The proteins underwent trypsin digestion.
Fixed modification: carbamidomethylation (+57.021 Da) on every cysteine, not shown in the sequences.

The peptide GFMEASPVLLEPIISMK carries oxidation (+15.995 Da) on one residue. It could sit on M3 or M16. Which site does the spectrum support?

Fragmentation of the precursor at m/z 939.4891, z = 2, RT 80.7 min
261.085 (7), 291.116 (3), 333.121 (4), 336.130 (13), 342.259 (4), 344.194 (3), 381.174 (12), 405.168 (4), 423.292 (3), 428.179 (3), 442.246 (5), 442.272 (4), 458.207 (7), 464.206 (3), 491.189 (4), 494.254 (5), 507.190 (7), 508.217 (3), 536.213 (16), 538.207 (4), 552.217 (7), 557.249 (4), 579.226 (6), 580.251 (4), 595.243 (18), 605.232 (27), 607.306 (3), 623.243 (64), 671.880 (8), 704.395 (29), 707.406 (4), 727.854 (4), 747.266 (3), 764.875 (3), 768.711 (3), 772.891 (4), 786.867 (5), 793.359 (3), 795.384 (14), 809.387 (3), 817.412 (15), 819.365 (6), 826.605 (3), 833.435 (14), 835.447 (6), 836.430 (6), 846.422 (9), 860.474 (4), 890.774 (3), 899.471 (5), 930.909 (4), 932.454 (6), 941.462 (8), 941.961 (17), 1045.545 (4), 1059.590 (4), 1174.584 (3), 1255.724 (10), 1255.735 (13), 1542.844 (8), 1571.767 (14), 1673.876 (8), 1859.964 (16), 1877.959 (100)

The signal assigned to b5 at 536.213, b6 at 623.243 and y6 at 704.395 is compatible with M16 and not with M3. M16 is the site: GFMEASPVLLEPIISM[Oxidation]K.

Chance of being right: 99%
Peak identities:
1877.959 → precursor
623.243 → b6
704.395 → y6
605.232 → b6-18
536.213 → b5
833.435 → y7
1255.735 → y11
336.130 → b3
381.174 → y3
1542.844 → y14
671.880 → y12^2+
1673.876 → y15
819.365 → b8
932.454 → b9
494.254 → y4
707.406 → y13^2+
1045.545 → b10
1059.590 → y9
508.217 → a5
1174.584 → b11
423.292 → internal-PVLL